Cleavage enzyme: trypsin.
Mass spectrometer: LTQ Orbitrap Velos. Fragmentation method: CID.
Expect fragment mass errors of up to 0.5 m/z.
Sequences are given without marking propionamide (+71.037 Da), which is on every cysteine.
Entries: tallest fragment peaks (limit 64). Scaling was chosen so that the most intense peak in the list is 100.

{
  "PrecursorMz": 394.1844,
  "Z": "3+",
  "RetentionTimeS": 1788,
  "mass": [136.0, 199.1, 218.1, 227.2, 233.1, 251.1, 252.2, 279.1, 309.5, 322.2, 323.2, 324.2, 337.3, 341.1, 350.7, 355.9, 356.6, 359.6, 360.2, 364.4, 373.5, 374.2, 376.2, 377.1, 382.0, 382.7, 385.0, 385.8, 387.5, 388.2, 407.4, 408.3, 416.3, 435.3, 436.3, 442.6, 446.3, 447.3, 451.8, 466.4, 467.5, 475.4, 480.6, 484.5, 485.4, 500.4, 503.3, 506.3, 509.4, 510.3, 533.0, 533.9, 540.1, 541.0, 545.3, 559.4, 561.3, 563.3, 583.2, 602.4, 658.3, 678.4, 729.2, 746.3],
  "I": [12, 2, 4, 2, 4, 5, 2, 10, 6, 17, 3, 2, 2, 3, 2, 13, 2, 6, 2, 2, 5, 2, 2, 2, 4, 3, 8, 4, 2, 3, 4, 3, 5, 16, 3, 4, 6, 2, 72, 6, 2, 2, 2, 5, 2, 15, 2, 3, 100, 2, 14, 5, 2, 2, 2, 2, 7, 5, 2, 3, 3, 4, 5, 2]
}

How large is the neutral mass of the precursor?
Neutral mass: 1179.531 Da; formula: (m/z − 1.00728) × 3.

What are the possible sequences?
YDSHDGALFR
Certainty: secure, 99%

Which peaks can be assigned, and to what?
y2 322.2, y3 435.3, y4 506.3, y5 563.3, y6 678.4, y8++ 451.8, y9++ 509.4, b2 279.1, b7 746.3, y9-H2O++ 500.4, a2 251.1, imm(Y) 136.0, y3 iso1 436.3

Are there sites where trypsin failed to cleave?
Count: 0.